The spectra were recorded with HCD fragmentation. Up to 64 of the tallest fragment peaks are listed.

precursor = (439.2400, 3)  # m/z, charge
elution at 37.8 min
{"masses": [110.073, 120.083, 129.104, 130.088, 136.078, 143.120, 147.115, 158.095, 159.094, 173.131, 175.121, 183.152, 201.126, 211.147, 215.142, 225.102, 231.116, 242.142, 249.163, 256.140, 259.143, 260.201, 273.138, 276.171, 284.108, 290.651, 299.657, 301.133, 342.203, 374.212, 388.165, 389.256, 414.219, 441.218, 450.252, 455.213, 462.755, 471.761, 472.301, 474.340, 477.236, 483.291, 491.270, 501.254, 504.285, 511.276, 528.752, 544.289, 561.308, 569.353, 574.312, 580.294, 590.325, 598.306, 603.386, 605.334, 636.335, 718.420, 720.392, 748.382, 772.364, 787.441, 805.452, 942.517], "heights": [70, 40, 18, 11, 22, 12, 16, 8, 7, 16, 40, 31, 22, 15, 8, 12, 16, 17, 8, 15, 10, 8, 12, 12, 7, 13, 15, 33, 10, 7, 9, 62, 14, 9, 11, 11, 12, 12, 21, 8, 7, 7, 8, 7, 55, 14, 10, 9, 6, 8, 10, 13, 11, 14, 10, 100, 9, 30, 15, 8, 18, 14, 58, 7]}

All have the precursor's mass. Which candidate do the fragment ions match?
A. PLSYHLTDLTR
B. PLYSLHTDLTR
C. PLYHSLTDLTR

Answer: C (PLYHSLTDLTR).

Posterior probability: 0.99
Assignments: y5 605.334, imm H 110.073, y3 389.256, y7 805.452, y4 504.285, y1 175.121, internal YH 301.133, a2 183.152, y6 718.420, internal SL 201.126, imm Y 136.078, internal SL-CO 173.131, b5(2+) 299.657, b4(2+) 256.140, b2 211.147, b4 511.276, internal LYH 414.219, b5 598.306, y7-H2O 787.441, b5-H2O(2+) 290.651, b5-H2O 580.294, internal YH-CO 273.138, y8(2+) 471.761, y8-H2O(2+) 462.755, y2 276.171, internal HS 225.102, y2-NH3 259.143, y9-H2O(2+) 544.289, internal YHS 388.165, internal LT 215.142, y1-NH3 158.095, b3 374.212, y8 942.517, internal LYHS 501.254